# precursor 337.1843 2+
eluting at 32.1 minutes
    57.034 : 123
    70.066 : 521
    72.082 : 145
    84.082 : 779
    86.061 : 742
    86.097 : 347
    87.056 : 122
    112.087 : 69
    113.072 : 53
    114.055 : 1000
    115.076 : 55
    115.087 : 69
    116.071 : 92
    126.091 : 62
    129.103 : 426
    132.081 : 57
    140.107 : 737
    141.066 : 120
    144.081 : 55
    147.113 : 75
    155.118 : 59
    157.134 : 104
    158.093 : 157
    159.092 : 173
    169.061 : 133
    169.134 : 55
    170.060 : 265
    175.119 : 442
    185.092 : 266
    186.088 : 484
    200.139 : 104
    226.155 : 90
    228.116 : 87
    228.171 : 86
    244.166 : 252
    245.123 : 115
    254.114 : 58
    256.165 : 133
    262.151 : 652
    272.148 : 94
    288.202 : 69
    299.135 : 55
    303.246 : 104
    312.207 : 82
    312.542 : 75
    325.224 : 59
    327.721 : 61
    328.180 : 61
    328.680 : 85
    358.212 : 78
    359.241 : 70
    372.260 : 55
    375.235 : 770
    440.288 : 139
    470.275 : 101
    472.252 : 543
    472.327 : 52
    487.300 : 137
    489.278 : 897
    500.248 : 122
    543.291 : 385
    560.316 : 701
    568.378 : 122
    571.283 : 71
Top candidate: (ac)-AAGGLSR (prob. 45%); alternatively (ac)-AAGGISR (prob. 45%)
I/L variants: identical fragment masses.
Observed mass: 672.354 Da
Peak assignments (top candidate): a1 at 86.061, imm L/I at 86.097, imm R-NH3 at 112.087, b1 at 114.055, y1-NH3 at 158.093, y1 at 175.119, b2 at 185.092, AGG internal at 186.088, y2-NH3 at 245.123, y2 at 262.151, y6-NH3 2+ at 272.148, b4 at 299.135, parent-H2O 2+ at 328.180, y3-NH3 at 358.212, y3 at 375.235, y5-NH3 at 472.252, y5 at 489.278, y6-NH3 at 543.291, y6 at 560.316

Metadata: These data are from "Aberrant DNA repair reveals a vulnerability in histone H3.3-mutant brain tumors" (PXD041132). In terms of species, the sample is from Homo sapiens. Conditions of this sample: strain: U2OS; material: cells (histone gel bands from total extract). Peptides were produced with trypsin as the protease. Spectra from Q Exactive HF, fragmentation method HCD.